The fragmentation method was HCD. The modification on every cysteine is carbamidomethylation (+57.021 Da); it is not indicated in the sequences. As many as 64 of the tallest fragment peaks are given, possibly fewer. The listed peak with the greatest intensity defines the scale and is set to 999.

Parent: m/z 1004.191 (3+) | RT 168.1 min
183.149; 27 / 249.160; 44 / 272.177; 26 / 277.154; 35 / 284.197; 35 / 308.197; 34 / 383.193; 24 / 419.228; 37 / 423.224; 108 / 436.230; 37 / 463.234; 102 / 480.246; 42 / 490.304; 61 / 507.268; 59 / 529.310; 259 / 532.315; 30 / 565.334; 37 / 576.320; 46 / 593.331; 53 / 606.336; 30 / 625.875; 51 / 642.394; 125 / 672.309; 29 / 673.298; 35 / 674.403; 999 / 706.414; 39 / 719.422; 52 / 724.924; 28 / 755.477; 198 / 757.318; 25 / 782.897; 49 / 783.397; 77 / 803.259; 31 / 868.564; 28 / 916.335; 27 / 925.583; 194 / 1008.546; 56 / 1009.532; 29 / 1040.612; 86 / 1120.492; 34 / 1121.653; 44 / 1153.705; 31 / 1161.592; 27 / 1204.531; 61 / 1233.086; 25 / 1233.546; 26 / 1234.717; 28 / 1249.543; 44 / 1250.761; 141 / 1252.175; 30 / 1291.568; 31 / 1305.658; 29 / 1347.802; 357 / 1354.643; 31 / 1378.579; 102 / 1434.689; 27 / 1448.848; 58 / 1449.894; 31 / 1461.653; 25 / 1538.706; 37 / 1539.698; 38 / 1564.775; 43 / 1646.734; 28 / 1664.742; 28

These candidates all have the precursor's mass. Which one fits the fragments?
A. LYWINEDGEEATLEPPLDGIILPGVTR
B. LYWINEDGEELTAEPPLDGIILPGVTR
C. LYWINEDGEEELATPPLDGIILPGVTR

It is C, LYWINEDGEEELATPPLDGIILPGVTR. b and y ions matched to peaks: 16 for A, 16 for B and 19 for C.

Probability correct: 99%
Fragment matches: 674.403 y13^2; 1347.802 y13; 529.310 y5; 755.477 y7; 925.583 y9; 1250.761 y12; 642.394 y6; 423.224 int(PPLD); 1378.579 b11; 463.234 b3; 1040.612 y10; 1448.848 y14; 593.331 int(PPLDGI); 625.875 y12^2; 576.320 b4; 1249.543 b10; 249.160 a2; 480.246 int(PPLDG); 277.154 b2; 284.197 int(GII); 1120.492 b9; 308.197 int(PPL); 1153.705 y11; 868.564 y8; 1646.734 b14-NH3; 724.924 y14^2; 383.193 int(PLDG)